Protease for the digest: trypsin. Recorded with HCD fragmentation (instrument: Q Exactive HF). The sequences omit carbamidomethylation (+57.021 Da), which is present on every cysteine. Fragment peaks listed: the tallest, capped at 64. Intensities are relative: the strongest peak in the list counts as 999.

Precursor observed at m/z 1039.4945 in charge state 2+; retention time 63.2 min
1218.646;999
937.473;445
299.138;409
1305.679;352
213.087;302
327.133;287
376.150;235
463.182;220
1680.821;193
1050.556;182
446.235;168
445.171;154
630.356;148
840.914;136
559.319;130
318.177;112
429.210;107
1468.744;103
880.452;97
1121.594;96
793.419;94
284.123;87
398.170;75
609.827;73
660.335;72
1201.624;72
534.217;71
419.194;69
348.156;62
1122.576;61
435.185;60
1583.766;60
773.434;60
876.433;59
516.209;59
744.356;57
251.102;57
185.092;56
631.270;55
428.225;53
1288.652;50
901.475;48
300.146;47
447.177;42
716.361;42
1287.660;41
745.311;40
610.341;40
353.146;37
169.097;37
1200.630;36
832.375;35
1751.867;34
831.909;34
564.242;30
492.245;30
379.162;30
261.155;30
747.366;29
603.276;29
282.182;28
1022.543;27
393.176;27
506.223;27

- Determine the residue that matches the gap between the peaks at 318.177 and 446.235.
  The difference is 128.058, which corresponds to glutamine (Q), residue mass 128.059.

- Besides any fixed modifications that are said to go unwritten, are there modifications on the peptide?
  The answer is no.

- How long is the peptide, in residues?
  19 residues in total.

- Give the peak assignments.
  261.155  y(2)+
318.177  y(3)+
446.235  y(4)+
559.319  y(5)+
630.356  y(6)+
793.419  y(7)+
880.452  y(8)+
937.473  y(9)+
1050.556  y(10)+
1121.594  y(11)+
1218.646  y(12)+
609.827  y(12)++
1305.679  y(13)+
1468.744  y(14)+
1583.766  y(15)+
1680.821  y(16)+
840.914  y(16)++
1751.867  y(17)+
876.433  y(17)++
327.133  b(2)+
398.170  b(3)+
428.225  y(4)-H2O+
429.210  y(4)-NH3+
1200.630  y(12)-H2O+
1201.624  y(12)-NH3+
1287.660  y(13)-H2O+
1288.652  y(13)-NH3+
831.909  y(16)-H2O++
299.138  a(2)+
169.097  int. AP
185.092  int. SP
213.087  int. PD
251.102  int. YS
282.182  int. PAL
284.123  int. APD
348.156  int. YSP
376.150  int. PDY
379.162  int. GSYA
419.194  int. YSPA
463.182  int. PDYS
631.270  int. PDYSPA

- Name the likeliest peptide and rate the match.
  YYAPDYSPALGSYAIQGNK, firm

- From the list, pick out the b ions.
  b2 and b3.